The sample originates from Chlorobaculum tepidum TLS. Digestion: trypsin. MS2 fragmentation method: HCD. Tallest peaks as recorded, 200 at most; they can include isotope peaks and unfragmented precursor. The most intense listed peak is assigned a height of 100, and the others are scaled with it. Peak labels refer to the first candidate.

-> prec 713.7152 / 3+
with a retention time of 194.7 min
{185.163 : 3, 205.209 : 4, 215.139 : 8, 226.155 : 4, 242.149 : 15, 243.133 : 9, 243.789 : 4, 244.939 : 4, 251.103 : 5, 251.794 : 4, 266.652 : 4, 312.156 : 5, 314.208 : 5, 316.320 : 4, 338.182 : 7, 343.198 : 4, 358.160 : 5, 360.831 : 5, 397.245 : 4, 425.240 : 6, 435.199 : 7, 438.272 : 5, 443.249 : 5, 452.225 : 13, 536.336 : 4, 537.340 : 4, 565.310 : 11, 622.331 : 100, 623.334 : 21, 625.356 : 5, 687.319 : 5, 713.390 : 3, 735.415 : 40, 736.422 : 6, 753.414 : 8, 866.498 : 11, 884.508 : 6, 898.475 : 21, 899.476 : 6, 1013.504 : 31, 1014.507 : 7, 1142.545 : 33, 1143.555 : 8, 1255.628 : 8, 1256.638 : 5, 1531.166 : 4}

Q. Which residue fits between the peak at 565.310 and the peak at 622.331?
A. The spacing comes out at 57.021. That corresponds to glycine (G), residue mass 57.021.

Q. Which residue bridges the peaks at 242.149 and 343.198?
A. Spacing 101.049 -> threonine (T), residue mass 101.048.

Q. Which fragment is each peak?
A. 338.182: y2+; 452.225: y3+; 565.310: y4+; 622.331: y5+; 735.415: y6+; 898.475: y7+; 1013.504: y8+; 1142.545: y9+; 1255.628: y10+; 242.149: b2+; 343.198: b3+; 884.508: b8+; 435.199: y3-NH3+; 438.272: b4-H2O+; 753.414: b7-H2O+; 866.498: b8-H2O+; 215.139: internal TL; 243.133: internal IE; 314.208: internal TLV; 358.160: internal IED; 443.249: internal TLVE; 623.334: y5+ M+1; 736.422: y6+ M+1; 899.476: y7+ M+1; 1014.507: y8+ M+1; 1143.555: y9+ M+1; 1256.638: y10+ M+1

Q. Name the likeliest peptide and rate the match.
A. LQTLVESIIEDYLGINYR (prob. 99%)

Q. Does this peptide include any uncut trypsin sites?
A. No missed cleavages.

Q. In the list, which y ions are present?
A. y2, y3, y4, y5, y6, y7, y8, y9 and y10.

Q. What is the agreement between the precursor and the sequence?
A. The m/z should be 713.7159 in theory, so the error is -1.0 ppm.